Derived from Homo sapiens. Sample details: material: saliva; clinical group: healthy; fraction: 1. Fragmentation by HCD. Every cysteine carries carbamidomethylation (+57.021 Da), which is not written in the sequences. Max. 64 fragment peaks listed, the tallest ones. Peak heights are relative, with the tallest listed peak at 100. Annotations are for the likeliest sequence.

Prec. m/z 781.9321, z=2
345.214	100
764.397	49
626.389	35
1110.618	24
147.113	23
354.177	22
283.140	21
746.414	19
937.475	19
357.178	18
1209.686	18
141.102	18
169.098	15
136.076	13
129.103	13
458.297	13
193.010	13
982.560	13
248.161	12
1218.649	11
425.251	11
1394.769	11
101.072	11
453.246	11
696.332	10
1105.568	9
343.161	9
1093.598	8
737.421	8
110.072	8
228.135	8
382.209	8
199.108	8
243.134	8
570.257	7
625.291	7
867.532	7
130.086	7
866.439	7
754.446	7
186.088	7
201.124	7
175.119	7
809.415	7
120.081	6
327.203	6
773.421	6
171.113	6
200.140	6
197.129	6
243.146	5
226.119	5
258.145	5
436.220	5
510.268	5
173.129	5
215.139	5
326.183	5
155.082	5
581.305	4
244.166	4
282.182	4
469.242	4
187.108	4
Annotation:
m/z 101.072: Q immonium
m/z 129.103: y1-H2O
m/z 130.086: y1-NH3
m/z 141.102: a2
m/z 147.113: y1
m/z 155.082: internal PG
m/z 169.098: b2
m/z 171.113: internal PT-CO
m/z 186.088: internal GQ
m/z 199.108: internal PT
m/z 200.140: internal QV-CO
m/z 226.119: b3
m/z 228.135: internal QV
m/z 248.161: y2
m/z 282.182: internal PAL
m/z 283.140: internal PGQ
m/z 326.183: a4
m/z 327.203: y3-H2O
m/z 343.161: internal VQD
m/z 345.214: y3
m/z 354.177: b4
m/z 357.178: internal QDI
m/z 382.209: internal PGQV
m/z 425.251: a5
m/z 436.220: b5-NH3
m/z 453.246: b5
m/z 458.297: y4
m/z 510.268: internal PGQVQ
m/z 581.305: b6
m/z 625.291: internal PGQVQD
m/z 626.389: y6
m/z 696.332: b7
m/z 737.421: y7-NH3
m/z 746.414: y14^2
m/z 754.446: y7
m/z 773.421: prec-NH3^2
m/z 809.415: b8
m/z 867.532: y8
m/z 937.475: b9
m/z 982.560: y9
m/z 1093.598: y10-NH3
m/z 1105.568: b11
m/z 1110.618: y10
m/z 1209.686: y11
m/z 1218.649: b12
m/z 1394.769: y13
Interpretation: APGQVQDIQPALPTK 0.99
Elemental formula: C69H115N19O22; Monoisotopic mass: 1561.8464 Da; Explained intensity: 79%; Protein match: Involucrin (IVL, P07476); Protein's organism: Homo sapiens; Neutral mass: 1561.850 Da; Stretches of unproven order: P10-A11